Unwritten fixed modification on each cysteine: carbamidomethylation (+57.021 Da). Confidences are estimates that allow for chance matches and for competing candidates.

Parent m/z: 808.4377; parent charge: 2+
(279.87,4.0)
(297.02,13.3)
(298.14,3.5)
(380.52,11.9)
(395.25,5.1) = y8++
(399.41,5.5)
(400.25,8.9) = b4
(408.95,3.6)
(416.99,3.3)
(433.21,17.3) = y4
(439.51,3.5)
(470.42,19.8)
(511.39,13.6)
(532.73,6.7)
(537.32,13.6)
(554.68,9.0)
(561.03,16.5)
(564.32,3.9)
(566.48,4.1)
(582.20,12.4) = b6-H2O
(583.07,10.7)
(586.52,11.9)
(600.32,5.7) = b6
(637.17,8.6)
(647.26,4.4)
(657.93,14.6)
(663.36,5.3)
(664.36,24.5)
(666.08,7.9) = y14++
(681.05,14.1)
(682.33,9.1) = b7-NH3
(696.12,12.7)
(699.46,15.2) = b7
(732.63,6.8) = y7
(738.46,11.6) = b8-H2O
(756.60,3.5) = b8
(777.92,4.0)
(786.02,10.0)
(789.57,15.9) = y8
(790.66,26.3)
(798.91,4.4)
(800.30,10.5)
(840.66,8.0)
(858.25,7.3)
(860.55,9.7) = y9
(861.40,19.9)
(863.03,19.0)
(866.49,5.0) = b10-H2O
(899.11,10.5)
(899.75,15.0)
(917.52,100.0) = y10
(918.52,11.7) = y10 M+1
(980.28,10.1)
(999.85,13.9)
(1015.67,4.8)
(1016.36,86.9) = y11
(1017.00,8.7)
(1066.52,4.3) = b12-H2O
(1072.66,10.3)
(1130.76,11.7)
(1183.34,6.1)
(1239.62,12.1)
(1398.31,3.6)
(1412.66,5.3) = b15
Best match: IGDNSIVGAGSLVTQGK
Assignment confidence: firm
Error: +1.9 ppm; Explained intensity: 43%; Bond coverage: 9 of 16; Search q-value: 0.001; Order not fixed by the main ion series: I1-D3, S5-I6, S11-V13, T14-Q15, G16-K17

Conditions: Species listed for the study: Acetobacterium wieringae and Anaerotignum neopropionicum DSM 3847. The study asks how a synthetic co-culture of the carboxydotrophic acetogen Acetobacterium wieringae strain JM and the propionigenic Anaerotignum neopropionicum converts carbon monoxide into propionate. Co-cultures grown on CO with acetate were sampled for proteomics at the acetogenic phase (day 4) and at later propionigenic phases (days 11 and 15); gel lanes were cut into slices and measured separately. Cell pellets lysed in SDS buffer with sonication; 60 µg protein run shortly on SDS-PAGE, lane cut into four slices, reduced, alkylated, in-gel trypsin digested, C18 cleanup; nanoLC C18 reversed phase, LTQ-Orbitrap XL positive mode, data-dependent CID MS/MS, label-free quantitation. Sample conditions: strain: Acetobacterium wieringae strain JM + Anaerotignum neopropionicum DSM 3847; material: cell pellet; treatment: carbon monoxide with 20 mM acetate; medium: basal medium with 1 mM formate, 0.1 g/L yeast extract, 20 mM acetate, CO/N2/CO2 (50:30:20) headspace; time: day 15; extract: SDS lysate, in-gel trypsin digest; fraction: gel slice 4. Digestion of the proteins employed trypsin. Fragment ions were generated by CID. Fragment m/z values are accurate only to about 0.5.